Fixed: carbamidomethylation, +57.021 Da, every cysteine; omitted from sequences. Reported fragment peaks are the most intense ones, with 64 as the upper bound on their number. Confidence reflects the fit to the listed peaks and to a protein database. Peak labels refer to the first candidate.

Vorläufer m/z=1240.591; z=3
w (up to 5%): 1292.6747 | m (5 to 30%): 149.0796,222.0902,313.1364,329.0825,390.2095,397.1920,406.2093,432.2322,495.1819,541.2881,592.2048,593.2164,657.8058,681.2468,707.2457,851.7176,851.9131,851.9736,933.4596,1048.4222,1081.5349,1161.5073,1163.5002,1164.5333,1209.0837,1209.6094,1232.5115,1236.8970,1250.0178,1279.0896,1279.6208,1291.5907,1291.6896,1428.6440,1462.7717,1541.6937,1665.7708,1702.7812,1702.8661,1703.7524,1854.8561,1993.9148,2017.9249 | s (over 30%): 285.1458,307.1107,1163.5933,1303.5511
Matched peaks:
mz,ion
390.2095,y4
1163.5933,y13
1702.8661,y19
851.9131,y19++
933.4596,y20++ +Y
1081.5349,y24++
1209.0837,y27++ +GPT
707.2457,b7
1048.4222,b10 +NQV
1161.5073,b11 +L
1854.8561,b20
2017.9249,b21 +Y
1279.0896,b27++
1665.7708,b36++
397.1920,b5-H3PO4
1541.6937,b16-NH3
Peptide call: GGGRS(ph)PDNQVLAAGPTPAGAYPSGAVQPSGGYAAAVGGTR
Certainty: 90%
PTMs: phosphorylation on S5 | Calculated mass: 3718.7489 Da | Observed mass: 3718.751 Da | Order taken from the database: G1-D7, N8-V10, G14-T16, P17-A20, P22-Q27, P28-V36, G37-R40

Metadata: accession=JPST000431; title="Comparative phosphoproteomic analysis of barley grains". Recorded for this sample: organism: Hordeum vulgare; material: seed embryo; extract: phosphopeptide enrichment (HAMMOC). The proteins had been digested by trypsin. Measurements were performed with TripleTOF 5600 as the instrument.